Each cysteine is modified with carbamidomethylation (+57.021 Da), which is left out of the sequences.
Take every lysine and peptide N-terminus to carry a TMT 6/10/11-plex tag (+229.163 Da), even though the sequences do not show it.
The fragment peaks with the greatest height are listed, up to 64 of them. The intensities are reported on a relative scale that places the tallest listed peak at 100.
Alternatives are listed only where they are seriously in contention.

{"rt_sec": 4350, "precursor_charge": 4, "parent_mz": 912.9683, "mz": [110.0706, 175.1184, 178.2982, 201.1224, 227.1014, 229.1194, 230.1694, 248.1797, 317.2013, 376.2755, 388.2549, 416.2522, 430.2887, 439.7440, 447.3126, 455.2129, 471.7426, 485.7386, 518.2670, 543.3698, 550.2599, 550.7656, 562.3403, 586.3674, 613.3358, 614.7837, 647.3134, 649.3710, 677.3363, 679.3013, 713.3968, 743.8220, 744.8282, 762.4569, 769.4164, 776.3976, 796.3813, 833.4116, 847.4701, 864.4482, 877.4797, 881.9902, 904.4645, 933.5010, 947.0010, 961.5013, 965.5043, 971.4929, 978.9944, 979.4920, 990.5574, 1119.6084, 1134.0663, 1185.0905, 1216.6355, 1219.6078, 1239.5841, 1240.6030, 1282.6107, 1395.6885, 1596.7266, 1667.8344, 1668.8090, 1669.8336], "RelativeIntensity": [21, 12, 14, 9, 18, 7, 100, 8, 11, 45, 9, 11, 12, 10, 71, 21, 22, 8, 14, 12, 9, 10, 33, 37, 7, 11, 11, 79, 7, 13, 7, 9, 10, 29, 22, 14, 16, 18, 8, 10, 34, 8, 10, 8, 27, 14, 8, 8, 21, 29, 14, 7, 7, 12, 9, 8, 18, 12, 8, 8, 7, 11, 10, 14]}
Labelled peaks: 376.2755 -> y1 | 447.3126 -> y2 | 562.3403 -> y3 | 649.3710 -> y4 | 762.4569 -> y5 | 877.4797 -> y6 | 990.5574 -> y7 | 1119.6084 -> y8 | 416.2522 -> b1 | 677.3363 -> b3 | 776.3976 -> b4 | 833.4116 -> b5 | 485.7386 -> b6++ | 550.2599 -> b7++ | 614.7837 -> b8++ | 679.3013 -> b9++ | 743.8220 -> b10++ | 978.9944 -> b12++ | 430.2887 -> y2-NH3 | 769.4164 -> b5-CH4SO | 388.2549 -> a1 | 201.1224 -> int. LS | 227.1014 -> int. EP | 229.1194 -> int. LD | 455.2129 -> int. PELD | 110.0706 -> imm H | 230.1694 -> cleaved tag | 550.7656 -> b7++ M+1 | 979.4920 -> b12++ M+1
Best match: WM(+15.99)NVGHEEEELKPYSEPELDLSDAK
ID confidence: 0.99
Other candidates: none
Molecular formula: C153[13C]12H253N34[15N]3O53S | Bond coverage: 18 of 24 | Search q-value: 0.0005 | From protein: Serine/threonine-protein kinase MARK1 (Mark1, Q8VHJ5) | Residues: 310-334 | Protein's organism: Mus musculus | Residues whose order the peaks leave open: M2-N3, L11-K12, P13-P17

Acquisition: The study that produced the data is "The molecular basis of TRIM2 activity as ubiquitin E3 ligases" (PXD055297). The study covers Homo sapiens and Mus musculus. Sample details: method: TMT isobaric labelling, high pH reversed-phase fractionation, nanoLC-MS/MS DDA; fraction: fraction 11. The protease used was trypsin. Note that fragmentation was by HCD.